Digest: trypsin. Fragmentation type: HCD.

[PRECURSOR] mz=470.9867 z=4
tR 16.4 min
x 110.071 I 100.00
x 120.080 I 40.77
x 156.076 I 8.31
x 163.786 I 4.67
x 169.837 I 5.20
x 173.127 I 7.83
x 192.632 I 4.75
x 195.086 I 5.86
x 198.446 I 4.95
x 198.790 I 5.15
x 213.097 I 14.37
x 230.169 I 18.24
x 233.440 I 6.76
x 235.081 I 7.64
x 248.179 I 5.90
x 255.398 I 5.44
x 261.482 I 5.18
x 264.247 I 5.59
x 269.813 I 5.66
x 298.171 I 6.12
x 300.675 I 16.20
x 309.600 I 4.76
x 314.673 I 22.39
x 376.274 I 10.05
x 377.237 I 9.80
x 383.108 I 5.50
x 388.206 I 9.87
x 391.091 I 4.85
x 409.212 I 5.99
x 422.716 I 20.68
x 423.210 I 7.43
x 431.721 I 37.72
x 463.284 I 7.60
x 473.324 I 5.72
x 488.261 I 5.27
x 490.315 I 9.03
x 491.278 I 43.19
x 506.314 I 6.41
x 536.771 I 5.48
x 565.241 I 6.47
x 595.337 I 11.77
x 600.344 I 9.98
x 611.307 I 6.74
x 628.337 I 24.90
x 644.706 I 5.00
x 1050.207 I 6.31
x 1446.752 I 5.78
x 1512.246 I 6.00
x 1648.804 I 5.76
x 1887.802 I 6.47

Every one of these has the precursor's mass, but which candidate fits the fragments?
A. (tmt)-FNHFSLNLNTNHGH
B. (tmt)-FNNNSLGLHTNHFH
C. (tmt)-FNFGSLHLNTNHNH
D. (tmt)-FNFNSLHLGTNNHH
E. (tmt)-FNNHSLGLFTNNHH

(tmt)-FNHFSLNLNTNHGH (A).

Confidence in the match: almost certain, 99%
Marked peaks:
  156.076 y1
  213.097 y2
  565.241 y5
  377.237 b1
  491.278 b2
  628.337 b3
  314.673 b3²⁺
  388.206 b4²⁺
  431.721 b5²⁺
  488.261 b6²⁺
  195.086 y2-H2O
  611.307 b3-NH3
  422.716 b5-H2O²⁺
  423.210 b5-NH3²⁺
  536.771 b7-NH3²⁺
  463.284 a2
  600.344 a3
  110.071 imm(H)
  120.080 imm(F)
  230.169 tag ion